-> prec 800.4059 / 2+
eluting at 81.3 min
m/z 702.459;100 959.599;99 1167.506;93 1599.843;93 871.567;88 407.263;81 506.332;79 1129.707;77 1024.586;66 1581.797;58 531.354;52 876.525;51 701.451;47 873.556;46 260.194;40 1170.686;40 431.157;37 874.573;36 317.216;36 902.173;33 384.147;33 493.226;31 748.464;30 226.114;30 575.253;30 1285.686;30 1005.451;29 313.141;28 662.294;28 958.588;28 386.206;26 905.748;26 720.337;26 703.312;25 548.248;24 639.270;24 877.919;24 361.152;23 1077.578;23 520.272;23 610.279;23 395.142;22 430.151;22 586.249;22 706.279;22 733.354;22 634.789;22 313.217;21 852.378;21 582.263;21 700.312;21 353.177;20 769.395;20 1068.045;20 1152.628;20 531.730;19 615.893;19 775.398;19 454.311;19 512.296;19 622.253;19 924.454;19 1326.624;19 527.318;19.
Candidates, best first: {"GAGEDFFQEIVFLK": "99%"}
Modified residues: none
Elemental formula: C76H110N16O22
Calculated monoisotopic mass: 1598.7981 Da
Mass error: -0.5 ppm
Matched intensity: 17%
Cleavages seen: 8 of 13
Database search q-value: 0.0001
Precursor neutral mass: 1598.797 Da
Stretches of unproven order: G1-E4, E9-I10, L13-K14
Marked peaks: 260.194 (y2), 407.263 (y3), 430.151 (b5), 506.332 (y4), 512.296 (y8^2), 706.279 (b7-H2O), 748.464 (y6), 876.525 (y7), 1152.628 (y9-H2O), 1285.686 (y10)

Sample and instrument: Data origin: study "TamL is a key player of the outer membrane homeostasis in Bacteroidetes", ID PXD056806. Origin (species): Flavobacterium johnsoniae. Recorded for this sample: medium: CYE medium. Digestion: trypsin. The experiment used timsTOF Pro as its mass spectrometer.